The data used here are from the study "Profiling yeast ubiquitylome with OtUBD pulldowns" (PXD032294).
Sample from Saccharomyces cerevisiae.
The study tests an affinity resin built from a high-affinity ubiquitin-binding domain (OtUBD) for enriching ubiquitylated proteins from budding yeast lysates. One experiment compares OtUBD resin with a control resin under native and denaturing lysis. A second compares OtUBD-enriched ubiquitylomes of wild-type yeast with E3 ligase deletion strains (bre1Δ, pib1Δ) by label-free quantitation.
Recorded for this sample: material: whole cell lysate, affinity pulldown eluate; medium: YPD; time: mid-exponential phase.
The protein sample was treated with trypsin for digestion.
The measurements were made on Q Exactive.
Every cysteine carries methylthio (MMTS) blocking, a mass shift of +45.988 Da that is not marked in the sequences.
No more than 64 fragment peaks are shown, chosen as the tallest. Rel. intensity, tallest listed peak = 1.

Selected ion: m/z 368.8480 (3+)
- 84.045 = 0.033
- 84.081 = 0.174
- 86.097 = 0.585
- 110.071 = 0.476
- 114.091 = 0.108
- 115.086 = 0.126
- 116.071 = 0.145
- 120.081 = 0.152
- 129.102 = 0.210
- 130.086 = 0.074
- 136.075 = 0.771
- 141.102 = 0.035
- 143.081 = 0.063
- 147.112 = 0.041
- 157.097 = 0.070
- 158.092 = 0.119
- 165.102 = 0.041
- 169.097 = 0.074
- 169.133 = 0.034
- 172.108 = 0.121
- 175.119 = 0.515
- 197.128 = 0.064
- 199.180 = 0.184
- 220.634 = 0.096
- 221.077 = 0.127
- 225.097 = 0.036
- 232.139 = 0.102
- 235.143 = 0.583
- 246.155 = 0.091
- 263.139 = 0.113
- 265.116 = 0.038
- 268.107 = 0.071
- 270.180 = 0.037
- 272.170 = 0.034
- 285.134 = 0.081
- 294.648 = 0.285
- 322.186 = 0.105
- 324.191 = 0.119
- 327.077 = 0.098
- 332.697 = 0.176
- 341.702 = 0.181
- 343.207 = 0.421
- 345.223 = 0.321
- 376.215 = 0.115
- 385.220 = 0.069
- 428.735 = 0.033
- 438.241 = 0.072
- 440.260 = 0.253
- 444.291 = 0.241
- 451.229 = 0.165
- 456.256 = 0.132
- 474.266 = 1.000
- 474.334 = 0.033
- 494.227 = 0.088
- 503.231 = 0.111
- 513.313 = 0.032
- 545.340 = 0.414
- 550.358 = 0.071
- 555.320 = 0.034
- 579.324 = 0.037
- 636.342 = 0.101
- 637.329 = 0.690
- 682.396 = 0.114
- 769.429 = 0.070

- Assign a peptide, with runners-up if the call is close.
  VCSSHTGLVR
Estimated confidence: secure, 99%

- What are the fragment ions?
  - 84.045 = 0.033 unassigned
- 84.081 = 0.174 unassigned
- 86.097 = 0.585 immonium L/I
- 110.071 = 0.476 immonium H
- 114.091 = 0.108 unassigned
- 115.086 = 0.126 unassigned
- 116.071 = 0.145 unassigned
- 120.081 = 0.152 unassigned
- 129.102 = 0.210 unassigned
- 130.086 = 0.074 unassigned
- 136.075 = 0.771 unassigned
- 141.102 = 0.035 unassigned
- 143.081 = 0.063 unassigned
- 147.112 = 0.041 unassigned
- 157.097 = 0.070 unassigned
- 158.092 = 0.119 y1-NH3
- 165.102 = 0.041 unassigned
- 169.097 = 0.074 unassigned
- 169.133 = 0.034 unassigned
- 172.108 = 0.121 unassigned
- 175.119 = 0.515 y1
- 197.128 = 0.064 unassigned
- 199.180 = 0.184 unassigned
- 220.634 = 0.096 unassigned
- 221.077 = 0.127 a2
- 225.097 = 0.036 unassigned
- 232.139 = 0.102 unassigned
- 235.143 = 0.583 unassigned
- 246.155 = 0.091 unassigned
- 263.139 = 0.113 unassigned
- 265.116 = 0.038 unassigned
- 268.107 = 0.071 unassigned
- 270.180 = 0.037 int. GLV
- 272.170 = 0.034 unassigned
- 285.134 = 0.081 unassigned
- 294.648 = 0.285 unassigned
- 322.186 = 0.105 unassigned
- 324.191 = 0.119 unassigned
- 327.077 = 0.098 unassigned
- 332.697 = 0.176 y6-H2O^2
- 341.702 = 0.181 y6^2
- 343.207 = 0.421 unassigned
- 345.223 = 0.321 unassigned
- 376.215 = 0.115 y7-H2O^2
- 385.220 = 0.069 y7^2
- 428.735 = 0.033 y8^2
- 438.241 = 0.072 unassigned
- 440.260 = 0.253 unassigned
- 444.291 = 0.241 y4
- 451.229 = 0.165 unassigned
- 456.256 = 0.132 unassigned
- 474.266 = 1.000 unassigned
- 474.334 = 0.033 unassigned
- 494.227 = 0.088 y9-H2O^2
- 503.231 = 0.111 y9^2
- 513.313 = 0.032 unassigned
- 545.340 = 0.414 y5
- 550.358 = 0.071 unassigned
- 555.320 = 0.034 unassigned
- 579.324 = 0.037 unassigned
- 636.342 = 0.101 unassigned
- 637.329 = 0.690 unassigned
- 682.396 = 0.114 y6
- 769.429 = 0.070 y7

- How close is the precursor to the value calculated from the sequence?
  The calculated m/z is 368.8478, so the error is +0.5 ppm.

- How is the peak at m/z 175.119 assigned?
  You are looking at y1 at m/z 175.119, which corresponds to the last residue (R), charge 1+.

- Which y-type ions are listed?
  y1, y4, y5, y6, y7, y8 and y9.

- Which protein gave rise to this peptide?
  Small ribosomal subunit protein uS14B (RPS29B, P41058), residues 23 to 32.